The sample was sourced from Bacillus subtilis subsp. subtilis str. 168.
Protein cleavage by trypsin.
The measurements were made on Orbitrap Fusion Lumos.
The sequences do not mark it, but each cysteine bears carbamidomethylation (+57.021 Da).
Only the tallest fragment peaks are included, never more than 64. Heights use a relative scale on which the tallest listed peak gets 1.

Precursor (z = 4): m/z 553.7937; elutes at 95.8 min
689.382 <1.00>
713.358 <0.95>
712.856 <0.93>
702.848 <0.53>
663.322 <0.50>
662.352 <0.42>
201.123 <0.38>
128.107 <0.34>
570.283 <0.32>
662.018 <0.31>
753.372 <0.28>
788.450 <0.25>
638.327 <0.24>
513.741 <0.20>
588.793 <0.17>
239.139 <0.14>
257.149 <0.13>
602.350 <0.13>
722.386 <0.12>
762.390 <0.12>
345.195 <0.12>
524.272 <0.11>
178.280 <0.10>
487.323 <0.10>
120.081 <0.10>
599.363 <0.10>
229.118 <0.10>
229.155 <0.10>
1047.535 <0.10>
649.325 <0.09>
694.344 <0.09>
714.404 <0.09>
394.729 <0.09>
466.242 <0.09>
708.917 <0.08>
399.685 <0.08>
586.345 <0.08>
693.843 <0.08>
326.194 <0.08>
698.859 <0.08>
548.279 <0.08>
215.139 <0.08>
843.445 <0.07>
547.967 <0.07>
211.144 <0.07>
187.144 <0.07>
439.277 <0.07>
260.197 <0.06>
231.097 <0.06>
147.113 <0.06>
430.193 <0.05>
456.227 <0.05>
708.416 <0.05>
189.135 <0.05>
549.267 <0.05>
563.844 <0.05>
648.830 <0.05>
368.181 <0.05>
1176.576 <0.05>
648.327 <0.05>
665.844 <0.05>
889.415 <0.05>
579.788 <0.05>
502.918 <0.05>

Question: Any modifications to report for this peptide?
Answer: Negative.

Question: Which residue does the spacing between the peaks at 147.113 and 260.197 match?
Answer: The peaks are 113.084 apart, matching leucine or isoleucine (L/I) with residue mass 113.084.

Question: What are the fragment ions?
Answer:
- 120.081: Imm-F
- 147.113: y1
- 187.144: y3++
- 201.123: a2
- 229.118: b2
- 260.197: y2
- 345.195: y6++
- 394.729: y7++
- 430.193: int. SDNL
- 487.323: y4
- 513.741: b9++
- 547.967: y14+++
- 570.283: b10++
- 602.350: y5
- 662.018: y17+++
- 662.352: y17+++ isotope
- 663.322: b11++
- 689.382: y6
- 712.856: b12++
- 713.358: b12++ isotope
- 762.390: b13++
- 788.450: y7
- 889.415: b8

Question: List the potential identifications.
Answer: DLDRANGFHLWVVSDNLLK (prob. 99%)

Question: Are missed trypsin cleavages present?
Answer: Count: 1. Location: after R4.

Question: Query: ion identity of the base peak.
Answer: At m/z 689.382 the ion is y6, which denotes the last 6 residues (SDNLLK), charge 1+.

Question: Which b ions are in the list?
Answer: b2, b8, b9, b10, b11, b12 and b13.